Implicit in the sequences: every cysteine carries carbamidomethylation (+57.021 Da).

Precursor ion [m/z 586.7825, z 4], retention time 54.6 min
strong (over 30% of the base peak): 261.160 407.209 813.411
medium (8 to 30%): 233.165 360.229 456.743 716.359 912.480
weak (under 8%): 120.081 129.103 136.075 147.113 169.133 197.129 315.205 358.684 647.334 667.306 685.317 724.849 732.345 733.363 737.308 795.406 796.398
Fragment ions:
147.113,y1 +K
647.334,y6
733.363,y13^2
737.308,b7
732.345,b14^2
129.103,y1-H2O
724.849,y13-NH3^2
136.075,Imm-Y
First choice: SKDYAGDAAQNVKDYASDAVQK (60%)
Precursor neutral mass: 2343.101 Da
Probable second peptide in the scan: FLVPPQESQK, 2+, precursor 586.82. Ions: b2 261.160, b3 360.229, y6 716.359, y7 813.411, y8 912.480

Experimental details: Sample details: material: tempeh; extract: SDS lysate, S-Trap tryptic peptides. Digestion: trypsin. MS/MS on Orbitrap Exploris 480, fragmentation by HCD.